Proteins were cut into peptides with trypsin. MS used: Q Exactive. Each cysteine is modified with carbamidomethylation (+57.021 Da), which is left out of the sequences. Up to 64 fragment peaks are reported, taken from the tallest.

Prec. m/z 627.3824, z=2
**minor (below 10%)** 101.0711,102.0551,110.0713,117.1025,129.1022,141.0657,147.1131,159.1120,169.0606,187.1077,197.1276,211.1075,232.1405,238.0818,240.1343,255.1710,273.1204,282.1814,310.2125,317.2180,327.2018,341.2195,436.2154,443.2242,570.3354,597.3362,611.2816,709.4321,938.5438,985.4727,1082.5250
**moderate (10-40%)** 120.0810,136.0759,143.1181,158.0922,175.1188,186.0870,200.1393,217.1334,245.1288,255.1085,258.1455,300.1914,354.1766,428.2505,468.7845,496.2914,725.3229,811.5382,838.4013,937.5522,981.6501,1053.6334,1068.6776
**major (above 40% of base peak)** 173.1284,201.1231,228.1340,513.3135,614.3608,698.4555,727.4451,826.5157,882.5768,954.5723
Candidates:
* NASVALPVILTR - confident, 99%
Modifications: none; Molecular formula: C56H100N16O16; Calculated mass: 1252.7503 Da; Precursor mass error: -0.1 ppm; Explained intensity: 33%; Backbone bonds with an ion: 6 of 11; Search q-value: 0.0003
Annotated peaks:
158.0922	a2+
169.0606	b2-NH3+
175.1188	y1+
186.0870	b2+
240.1343	int. ASV-H2O
255.1085	b3-H2O+
258.1455	int. ASV
273.1204	b3+
282.1814	int. ALP
310.2125	int. LPV
341.2195	y6-NH3++
354.1766	b4-H2O+
443.2242	b5+
698.4555	y6+
811.5382	y7+
882.5768	y8+
981.6501	y9+
1068.6776	y10+